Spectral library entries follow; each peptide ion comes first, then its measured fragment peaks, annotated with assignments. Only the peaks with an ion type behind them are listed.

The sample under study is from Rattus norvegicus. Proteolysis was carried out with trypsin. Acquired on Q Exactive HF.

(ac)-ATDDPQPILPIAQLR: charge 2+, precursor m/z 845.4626
m/z 175.119 (6) y1+
m/z 312.119 (3) b3-H2O+
m/z 313.187 (3) int(IAQ)
m/z 332.109 (14) int(TDD)
m/z 341.145 (3) int(DPQ)
m/z 410.240 (3) int(PIAQ)
m/z 427.146 (7) b4-H2O+
m/z 436.256 (3) int(PQPI)
m/z 487.297 (3) y4+
m/z 697.435 (42) y6+
m/z 810.520 (8) y7+
m/z 836.449 (9) precursor-H2O++
m/z 1020.656 (100) y9+
m/z 1131.691 (4) y10-NH3+
m/z 1148.719 (5) y10+
m/z 1245.769 (18) y11+
Certainty: 0.99

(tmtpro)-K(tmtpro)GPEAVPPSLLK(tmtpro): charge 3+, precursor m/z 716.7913
m/z 305.215 (8) cleaved tag
m/z 395.229 (3) int(PPSL)
m/z 451.320 (27) y1+
m/z 508.313 (4) int(PPSLL)
m/z 564.404 (12) y2+
m/z 677.488 (6) y3+
m/z 737.517 (7) b1+
m/z 764.521 (11) y4+
m/z 861.573 (28) y5+
m/z 958.626 (100) y6+
m/z 992.639 (3) a4+
m/z 1020.634 (28) b4+
m/z 1063.677 (16) a5+
m/z 1091.671 (70) b5+
m/z 1162.744 (23) a6+
m/z 1190.740 (66) b6+
m/z 1471.879 (5) b9+
Certainty: 0.99

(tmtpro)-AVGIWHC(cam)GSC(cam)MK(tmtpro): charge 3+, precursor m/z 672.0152
m/z 110.071 (100) Imm-H
m/z 159.092 (36) Imm-W
m/z 296.150 (4) int(WH-CO)
m/z 298.097 (8) int(HC(cam))
m/z 305.091 (4) int(C(cam)GS)
m/z 305.214 (8) cleaved tag
m/z 324.145 (7) int(WH)
m/z 348.256 (4) a1+
m/z 376.251 (16) b1+
m/z 451.320 (25) y1+
m/z 475.320 (14) b2+
m/z 532.341 (48) b3+
m/z 582.360 (16) y2+
m/z 617.430 (22) a4+
m/z 645.425 (90) b4+
m/z 742.390 (18) y3+
m/z 803.510 (16) a5+
m/z 829.422 (13) y4+
m/z 831.504 (69) b5+
m/z 868.430 (3) y5-H2O+
m/z 886.443 (45) y5+
m/z 940.568 (12) a6+
m/z 968.564 (18) b6+
m/z 1029.444 (3) y6-NH3+
m/z 1046.474 (50) y6+
m/z 1100.598 (9) a7+
m/z 1128.593 (5) b7+
m/z 1183.532 (32) y7+
m/z 1185.616 (6) b8+
m/z 1254.634 (6) b9-H2O+
m/z 1272.645 (5) b9+
m/z 1369.611 (10) y8+
m/z 1404.682 (3) a10+
m/z 1414.664 (3) b10-H2O+
m/z 1432.678 (4) b10+
m/z 1539.719 (5) y10+
m/z 1638.786 (4) y11+
m/z 2014.026 (17) precursor+
Certainty: 0.99

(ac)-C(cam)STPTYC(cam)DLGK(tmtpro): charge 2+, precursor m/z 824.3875
m/z 136.076 (17) Imm-Y
m/z 171.113 (11) int(LG)
m/z 175.053 (12) a1+
m/z 181.097 (19) int(TP-H2O)
m/z 199.108 (19) int(TP)
m/z 203.048 (52) b1+
m/z 272.070 (16) b2-H2O+
m/z 276.065 (6) int(C(cam)D)
m/z 290.081 (5) b2+
m/z 305.214 (15) cleaved tag
m/z 344.160 (13) int(PTY-H2O)
m/z 362.171 (6) int(PTY)
m/z 373.118 (29) b3-H2O+
m/z 391.128 (9) b3+
m/z 439.128 (10) int(YC(cam)D)
m/z 451.320 (44) y1+
m/z 508.341 (100) y2+
m/z 522.203 (5) int(PTYC(cam))
m/z 571.216 (7) b5-H2O+
m/z 621.426 (47) y3+
m/z 637.229 (23) int(PTYC(cam)D)
m/z 736.453 (50) y4+
m/z 896.483 (73) y5+
m/z 1059.548 (33) y6+
m/z 1160.594 (14) y7+
m/z 1239.638 (5) y8-H2O+
m/z 1257.647 (69) y8+
Certainty: 0.99

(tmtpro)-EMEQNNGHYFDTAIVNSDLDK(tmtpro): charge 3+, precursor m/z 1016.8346
m/z 110.071 (45) Imm-H
m/z 305.214 (10) cleaved tag
m/z 434.257 (14) b1+
m/z 451.320 (46) y1+
m/z 565.297 (7) b2+
m/z 566.347 (20) y2+
m/z 679.431 (26) y3+
m/z 694.340 (14) b3+
m/z 794.458 (14) y4+
m/z 822.398 (17) b4+
m/z 881.489 (26) y5+
m/z 936.441 (15) b5+
m/z 977.950 (14) b14++
m/z 978.511 (5) y6-NH3+
m/z 995.533 (49) y6+
m/z 1050.483 (20) b6+
m/z 1090.481 (6) b7-NH3+
m/z 1094.601 (50) y7+
m/z 1107.506 (68) b7+
m/z 1207.684 (21) y8+
m/z 1216.569 (66) a8+
m/z 1227.537 (15) b8-NH3+
m/z 1244.564 (100) b8+
m/z 1278.723 (12) y9+
m/z 1379.633 (33) a9+
m/z 1379.770 (10) y10+
m/z 1390.605 (10) b9-NH3+
m/z 1407.628 (59) b9+
m/z 1494.797 (10) y11+
m/z 1526.700 (8) a10+
m/z 1554.697 (29) b10+
m/z 1641.865 (10) y12+
m/z 1652.700 (14) b11-NH3+
m/z 1669.722 (72) b11+
m/z 1752.758 (62) b12-H2O+
m/z 1770.772 (35) b12+
m/z 1804.937 (5) y13+
m/z 1813.815 (6) a13+
m/z 1823.794 (55) b13-H2O+
m/z 1841.806 (55) b13+
m/z 2053.955 (6) b15+
Certainty: 0.99